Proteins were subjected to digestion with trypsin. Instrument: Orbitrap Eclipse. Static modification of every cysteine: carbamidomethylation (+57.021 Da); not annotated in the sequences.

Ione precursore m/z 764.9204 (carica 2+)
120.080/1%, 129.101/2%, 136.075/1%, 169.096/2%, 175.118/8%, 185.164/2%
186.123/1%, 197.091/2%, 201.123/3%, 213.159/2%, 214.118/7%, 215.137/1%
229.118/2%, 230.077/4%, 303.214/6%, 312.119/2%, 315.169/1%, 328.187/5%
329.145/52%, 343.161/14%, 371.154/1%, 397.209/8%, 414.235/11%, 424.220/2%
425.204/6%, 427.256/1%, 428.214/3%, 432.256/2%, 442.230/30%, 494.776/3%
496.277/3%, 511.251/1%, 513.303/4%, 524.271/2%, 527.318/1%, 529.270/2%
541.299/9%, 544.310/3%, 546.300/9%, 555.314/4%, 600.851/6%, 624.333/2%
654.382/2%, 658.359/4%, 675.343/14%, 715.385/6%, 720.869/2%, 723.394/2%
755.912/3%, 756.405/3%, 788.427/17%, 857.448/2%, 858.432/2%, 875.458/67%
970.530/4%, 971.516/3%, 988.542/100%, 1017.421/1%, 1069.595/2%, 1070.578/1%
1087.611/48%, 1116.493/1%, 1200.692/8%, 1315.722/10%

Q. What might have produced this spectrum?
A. VNDLVLSLENEKR
Conf.: firm, 99%

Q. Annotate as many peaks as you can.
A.
  175.118 y1
  185.164 internal-LV-CO
  186.123 a2
  197.091 b2-NH3
  201.123 internal-LS
  213.159 internal-LV
  214.118 b2
  229.118 internal-DL
  230.077 internal-ND
  303.214 y2
  312.119 b3-NH3
  328.187 internal-DLV
  329.145 b3
  343.161 internal-NDL
  414.235 a4
  424.220 b4-H2O
  425.204 b4-NH3
  432.256 y3
  442.230 b4
  494.776 y8^2+
  513.303 a5
  524.271 b5-NH3
  529.270 y4-NH3
  541.299 b5
  544.310 y9^2+
  546.300 y4
  600.851 y10^2+
  654.382 b6
  658.359 y11^2+
  675.343 y5
  715.385 y12^2+
  755.912 p-H2O^2+
  756.405 p-NH3^2+
  788.427 y6
  857.448 y7-H2O
  858.432 y7-NH3
  875.458 y7
  970.530 y8-H2O
  971.516 y8-NH3
  988.542 y8
  1069.595 y9-H2O
  1070.578 y9-NH3
  1087.611 y9
  1200.692 y10
  1315.722 y11

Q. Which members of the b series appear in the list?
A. b2, b3, b4, b5 and b6.

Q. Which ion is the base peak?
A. What appears at m/z 988.542 is y8, namely the last 8 residues (LSLENEKR), charge 1+.